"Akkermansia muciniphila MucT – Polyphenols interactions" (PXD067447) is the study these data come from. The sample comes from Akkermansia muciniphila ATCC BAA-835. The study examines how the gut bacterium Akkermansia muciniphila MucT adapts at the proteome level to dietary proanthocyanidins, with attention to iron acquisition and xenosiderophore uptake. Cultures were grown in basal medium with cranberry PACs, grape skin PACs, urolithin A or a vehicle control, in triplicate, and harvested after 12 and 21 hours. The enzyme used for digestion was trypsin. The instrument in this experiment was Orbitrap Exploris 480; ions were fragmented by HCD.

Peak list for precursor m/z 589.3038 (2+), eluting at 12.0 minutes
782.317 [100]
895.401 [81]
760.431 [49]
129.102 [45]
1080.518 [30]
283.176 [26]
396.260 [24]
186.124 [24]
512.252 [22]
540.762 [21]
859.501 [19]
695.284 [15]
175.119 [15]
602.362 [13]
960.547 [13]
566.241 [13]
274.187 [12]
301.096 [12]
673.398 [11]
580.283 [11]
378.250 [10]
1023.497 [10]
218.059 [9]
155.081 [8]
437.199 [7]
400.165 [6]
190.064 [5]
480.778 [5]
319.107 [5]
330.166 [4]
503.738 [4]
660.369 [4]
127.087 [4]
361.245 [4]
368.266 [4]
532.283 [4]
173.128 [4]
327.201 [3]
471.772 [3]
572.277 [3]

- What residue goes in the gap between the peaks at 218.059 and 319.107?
  The gap comes to 101.048. The residue that fits is threonine (T), residue mass 101.048.

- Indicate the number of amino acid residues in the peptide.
  Number of residues: 11.

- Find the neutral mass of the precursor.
  It is 1176.593 Da, since (m/z − 1.00728) × 2 gives that value.

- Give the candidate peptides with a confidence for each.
  NCTVSAGELKR [very high, 99%]

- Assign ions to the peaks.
  y1 at 175.119, a2 at 190.064, b2 at 218.059, b3-18 at 301.096, b3 at 319.107, b4-18 at 400.165, y9-18^2 at 471.772, y9^2 at 480.778, y10^2 at 532.283, y5 at 602.362, y6 at 673.398, y7 at 760.431, y8 at 859.501, y9 at 960.547

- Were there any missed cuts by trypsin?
  After K10; 1 in total.

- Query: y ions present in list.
  y1, y5, y6, y7, y8, y9 and y10.